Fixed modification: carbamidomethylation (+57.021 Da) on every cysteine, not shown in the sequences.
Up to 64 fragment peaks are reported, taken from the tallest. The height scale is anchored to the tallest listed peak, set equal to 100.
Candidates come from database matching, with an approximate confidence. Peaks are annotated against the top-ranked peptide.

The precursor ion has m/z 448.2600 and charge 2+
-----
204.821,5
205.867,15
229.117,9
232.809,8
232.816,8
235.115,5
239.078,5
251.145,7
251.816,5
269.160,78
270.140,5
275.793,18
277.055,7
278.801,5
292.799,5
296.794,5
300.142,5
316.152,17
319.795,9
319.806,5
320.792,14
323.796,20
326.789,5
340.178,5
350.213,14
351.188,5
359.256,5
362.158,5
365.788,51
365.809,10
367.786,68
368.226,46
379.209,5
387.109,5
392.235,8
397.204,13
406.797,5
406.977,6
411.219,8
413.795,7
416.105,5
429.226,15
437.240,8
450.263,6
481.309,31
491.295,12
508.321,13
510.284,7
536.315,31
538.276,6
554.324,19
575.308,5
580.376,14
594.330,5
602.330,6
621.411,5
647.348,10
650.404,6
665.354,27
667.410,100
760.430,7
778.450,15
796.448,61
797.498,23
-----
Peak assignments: y2 at 269.16 | y3 at 368.23 | y5 at 554.32 | y6 at 667.41 | b2 at 229.12 | b4 at 429.23 | y3-H2O at 350.21 | y5-H2O at 536.32 | b4-H2O at 411.22 | b5-H2O at 510.28
Peptide call: EVLSVVHI - 0.98
Formula: C41H70N10O12
Theoretical neutral mass: 894.5175 Da
Precursor error: -13.4 ppm
Matched intensity: 34%
Bonds covered: 5 of 7
Source protein: B double prime 1, subunit of RNA polymerase III transcription initiation factor IIIB (BDP1, F1MEB1)
Protein positions: 1509-1516
Species: Bos taurus
Measured neutral mass: 894.505 Da
Order not shown by the fragments: E1-V2, H7-I8

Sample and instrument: The sample was sourced from Bos taurus. Recorded for this sample: strain: Holstein (donor dams); material: pooled embryos; setting: developed in vivo; time: blastocyst. Protease: trypsin. The instrument used was timsTOF Pro.